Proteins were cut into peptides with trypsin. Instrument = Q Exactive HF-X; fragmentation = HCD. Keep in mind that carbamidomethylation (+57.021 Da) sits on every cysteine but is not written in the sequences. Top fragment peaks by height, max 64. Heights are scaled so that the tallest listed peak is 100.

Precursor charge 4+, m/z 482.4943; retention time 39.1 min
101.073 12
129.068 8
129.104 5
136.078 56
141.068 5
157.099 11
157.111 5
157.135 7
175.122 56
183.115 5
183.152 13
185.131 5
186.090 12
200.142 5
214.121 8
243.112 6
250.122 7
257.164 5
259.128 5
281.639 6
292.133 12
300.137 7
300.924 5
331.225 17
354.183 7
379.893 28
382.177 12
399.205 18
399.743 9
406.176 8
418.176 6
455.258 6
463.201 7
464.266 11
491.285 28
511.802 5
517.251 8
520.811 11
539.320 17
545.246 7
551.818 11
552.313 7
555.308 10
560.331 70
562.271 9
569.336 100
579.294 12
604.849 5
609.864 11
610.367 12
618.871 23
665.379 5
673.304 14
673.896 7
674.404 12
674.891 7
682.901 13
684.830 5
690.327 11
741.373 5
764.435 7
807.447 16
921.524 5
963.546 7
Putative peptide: LATCLNQLYHESHQGR (high, 90%)
PTMs: only the fixed ones | Elemental formula: C81H127N27O26S | Precursor mass error: +16.3 ppm | Cleavages seen: 4 of 15 | Taxon: Brochothrix thermosphacta | Precursor neutral mass: 1925.948 Da | Order not shown by the fragments: L1-A2, T3-C4, N6-G15
Assigned peaks: [(136.078, "Imm-Y"), (175.122, "y1"), (157.135, "a2"), (684.830, "y11 2+"), (185.131, "b2"), (741.373, "y12 2+")]